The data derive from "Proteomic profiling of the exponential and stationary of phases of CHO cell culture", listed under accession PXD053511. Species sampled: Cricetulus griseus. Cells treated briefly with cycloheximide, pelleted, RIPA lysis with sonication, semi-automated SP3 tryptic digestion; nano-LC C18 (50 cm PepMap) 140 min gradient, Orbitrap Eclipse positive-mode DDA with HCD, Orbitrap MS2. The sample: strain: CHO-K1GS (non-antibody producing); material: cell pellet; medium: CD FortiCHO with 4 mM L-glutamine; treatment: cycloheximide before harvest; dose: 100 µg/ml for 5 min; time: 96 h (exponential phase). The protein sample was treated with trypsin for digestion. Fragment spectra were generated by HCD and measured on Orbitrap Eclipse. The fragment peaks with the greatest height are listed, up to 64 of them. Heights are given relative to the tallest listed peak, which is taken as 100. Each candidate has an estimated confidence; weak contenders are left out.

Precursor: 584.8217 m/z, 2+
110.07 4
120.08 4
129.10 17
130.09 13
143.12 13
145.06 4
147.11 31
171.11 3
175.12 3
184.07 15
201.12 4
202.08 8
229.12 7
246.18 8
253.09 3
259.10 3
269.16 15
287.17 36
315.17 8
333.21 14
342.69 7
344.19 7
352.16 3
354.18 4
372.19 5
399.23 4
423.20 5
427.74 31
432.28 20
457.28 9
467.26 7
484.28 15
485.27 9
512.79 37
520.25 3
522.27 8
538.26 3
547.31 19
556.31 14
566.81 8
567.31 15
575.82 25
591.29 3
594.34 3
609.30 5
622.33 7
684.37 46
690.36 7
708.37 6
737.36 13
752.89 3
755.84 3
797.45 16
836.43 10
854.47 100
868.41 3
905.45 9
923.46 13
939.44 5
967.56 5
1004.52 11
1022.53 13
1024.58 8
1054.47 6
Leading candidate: GSGIGLHDVSVK (prob. 99%)
Formula: C50H85N15O17
Precursor mass error: +3.5 ppm
Share of listed intensity explained: 85%
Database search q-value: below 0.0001
Neutral mass: 1167.629 Da
What each peak is:
Imm-H 110.07
y1-H2O 129.10
y1-NH3 130.09
internal GI-CO 143.12
b2 145.06
y1 147.11
internal GI 171.11
b3-H2O 184.07
b3 202.08
y2 246.18
internal HD 253.09
a4 287.17
b4 315.17
y3 333.21
y6²⁺ 342.69
a5 344.19
internal HDV 352.16
b5-H2O 354.18
b5 372.19
y7²⁺ 399.23
internal GLHD 423.20
y8²⁺ 427.74
y4 432.28
a6 457.28
b6-H2O 467.26
y9²⁺ 484.28
b6 485.27
y10²⁺ 512.79
y5 547.31
y11²⁺ 556.31
precursor-H2O²⁺ 575.82
a7 594.34
b7 622.33
y6 684.37
b8 737.36
y7 797.45
b9 836.43
y8 854.47
b10-H2O 905.45
b10 923.46
y9 967.56
b11-H2O 1004.52
b11 1022.53
y10 1024.58